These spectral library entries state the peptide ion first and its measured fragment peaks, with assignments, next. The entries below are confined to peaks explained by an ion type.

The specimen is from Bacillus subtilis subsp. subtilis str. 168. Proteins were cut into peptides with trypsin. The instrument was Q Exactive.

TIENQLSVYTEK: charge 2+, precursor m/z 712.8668
101.071 8 imm(Q)
102.055 2 imm(E)
129.102 4 y1-H2O
130.086 3 y1-NH3
136.075 2 imm(Y)
147.112 5 y1
187.144 100 a2
215.139 20 b2
216.098 2 internal EN-CO
226.082 6 internal EN-H2O
243.109 5 internal NQ
244.092 6 internal EN
258.144 3 y2-H2O
276.155 4 y2
344.183 4 b3
354.142 6 internal ENQ-H2O
372.151 4 internal ENQ
377.204 11 y3
458.224 2 b4
540.265 14 y4
639.335 5 y5
726.367 16 y6
839.453 13 y7
950.480 2 y8-NH3
967.501 4 y8
1081.553 6 y9
1192.577 2 y10-H2O
1210.597 18 y10
Confidence: 99%

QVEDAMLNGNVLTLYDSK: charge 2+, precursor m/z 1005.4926
101.071 11 a1
129.103 34 y1-H2O
130.086 13 y1-NH3
136.076 16 imm(Y)
147.113 29 y1
185.165 31 internal VL-CO
200.139 100 a2
210.124 18 b2-H2O
211.108 32 b2-NH3
213.160 35 internal VL
228.134 44 b2
234.145 59 y2
245.076 22 internal ED
316.115 22 internal EDA
339.165 11 b3-H2O
340.150 15 b3-NH3
349.173 34 y3
357.177 11 b3
454.192 12 b4-H2O
455.178 70 b4-NH3
512.235 54 y4
525.229 14 b5-H2O
526.216 73 b5-NH3
543.240 20 b5
625.317 36 y5
657.255 18 b6-NH3
726.367 59 y6
839.453 38 y7
1109.582 37 y10
1223.627 67 y11
1336.704 41 y12
1467.744 25 y13
Confidence: 99%

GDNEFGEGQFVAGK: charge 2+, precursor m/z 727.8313
120.081 34 imm(F)
129.102 78 y1-H2O
130.086 48 y1-NH3
147.113 70 y1
173.056 32 b2
204.135 63 y2
216.096 30 internal NE-CO
226.081 33 internal NE-H2O
244.094 57 internal NE
275.172 84 y3
287.099 20 b3
374.241 21 y4
892.452 100 y9
Confidence: 99%